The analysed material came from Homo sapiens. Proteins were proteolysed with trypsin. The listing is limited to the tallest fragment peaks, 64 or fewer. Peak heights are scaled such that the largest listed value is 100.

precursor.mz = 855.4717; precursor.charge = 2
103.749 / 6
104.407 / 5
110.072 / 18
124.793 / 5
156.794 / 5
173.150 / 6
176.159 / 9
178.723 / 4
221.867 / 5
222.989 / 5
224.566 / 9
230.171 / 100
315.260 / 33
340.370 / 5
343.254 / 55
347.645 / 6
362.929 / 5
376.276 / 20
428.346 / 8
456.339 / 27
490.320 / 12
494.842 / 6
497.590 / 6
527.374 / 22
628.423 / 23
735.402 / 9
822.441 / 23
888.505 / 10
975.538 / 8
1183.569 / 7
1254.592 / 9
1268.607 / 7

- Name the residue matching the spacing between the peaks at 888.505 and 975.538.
  The residue matching the gap of 87.033 is serine (S), residue mass 87.032.

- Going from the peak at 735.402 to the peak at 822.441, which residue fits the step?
  The peaks are 87.039 apart, matching serine (S) with residue mass 87.032.

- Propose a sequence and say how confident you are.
  (tmt)-LLATMESMNGGK(tmt) [0.99]

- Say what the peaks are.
  230.171 is intact tag, 343.254 is b1+, 315.260 is a1+, 456.339 is b2+, 628.423 is b4+, 822.441 is y6+, 527.374 is b3+, 376.276 is y1+, 490.320 is y3+, 888.505 is b6+, 735.402 is y5+, 1254.592 is y10+, 975.538 is b7+, 428.346 is a2+, 1183.569 is y9+

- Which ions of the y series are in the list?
  y1, y3, y5, y6, y9 and y10.

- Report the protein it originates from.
  Aldehyde dehydrogenase 1A1 (ALDH1A1, P00352), residues 102 to 113.

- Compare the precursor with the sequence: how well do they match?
  By calculation the m/z is 855.4702, which means an error of +1.8 ppm.